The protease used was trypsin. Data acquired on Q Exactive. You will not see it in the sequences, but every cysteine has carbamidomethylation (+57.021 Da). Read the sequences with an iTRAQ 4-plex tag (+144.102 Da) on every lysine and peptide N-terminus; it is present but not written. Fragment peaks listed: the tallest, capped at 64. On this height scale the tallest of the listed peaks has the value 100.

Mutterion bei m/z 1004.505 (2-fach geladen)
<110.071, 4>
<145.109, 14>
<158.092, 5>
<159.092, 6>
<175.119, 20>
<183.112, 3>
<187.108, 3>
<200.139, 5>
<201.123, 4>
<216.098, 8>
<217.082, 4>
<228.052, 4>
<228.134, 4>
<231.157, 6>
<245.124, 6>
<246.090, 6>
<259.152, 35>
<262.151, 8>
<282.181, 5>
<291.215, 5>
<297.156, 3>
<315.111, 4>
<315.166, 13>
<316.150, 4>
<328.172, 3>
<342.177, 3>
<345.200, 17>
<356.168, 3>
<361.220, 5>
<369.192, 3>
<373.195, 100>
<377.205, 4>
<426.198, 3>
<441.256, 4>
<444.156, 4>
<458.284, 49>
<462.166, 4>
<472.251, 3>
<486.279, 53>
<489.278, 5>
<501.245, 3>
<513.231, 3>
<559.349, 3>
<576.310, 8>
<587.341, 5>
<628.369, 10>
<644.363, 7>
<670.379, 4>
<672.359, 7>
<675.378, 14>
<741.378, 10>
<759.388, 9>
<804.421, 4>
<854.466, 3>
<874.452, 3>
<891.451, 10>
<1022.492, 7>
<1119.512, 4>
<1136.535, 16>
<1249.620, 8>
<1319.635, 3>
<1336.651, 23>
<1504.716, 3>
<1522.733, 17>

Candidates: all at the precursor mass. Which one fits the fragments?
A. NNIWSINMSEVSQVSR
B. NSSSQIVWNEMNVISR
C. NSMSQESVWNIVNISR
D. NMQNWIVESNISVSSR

Best fit: A
The counts of b and y ions that match are 18 for A, 3 for B, 4 for C and 3 for D.

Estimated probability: 0.99
Peaks accounted for:
ion	m/z
cleaved tag	145.109
y1-17	158.092
imm(W)	159.092
y1	175.119
internal SI-18	183.112
internal VS	187.108
internal NI-28	200.139
internal SI	201.123
internal SQ	216.098
internal SE	217.082
internal NI	228.134
a1	231.157
y2-17	245.124
internal NM	246.090
b1	259.152
y2	262.151
internal SIN-18	297.156
internal SIN	315.166
internal SEV	316.150
a2	345.200
b2-17	356.168
y3	361.220
b2	373.195
a3	458.284
internal NMSE	462.166
y4-17	472.251
b3	486.279
y4	489.278
internal NIWS	501.245
y5	576.310
a4	644.363
b4	672.359
y6	675.378
b5-18	741.378
b5	759.388
y7	804.421
b6-18	854.466
y8	891.451
y9	1022.492
y10-17	1119.512
y10	1136.535
y11	1249.620
y12-17	1319.635
y12	1336.651
y13-18	1504.716
y13	1522.733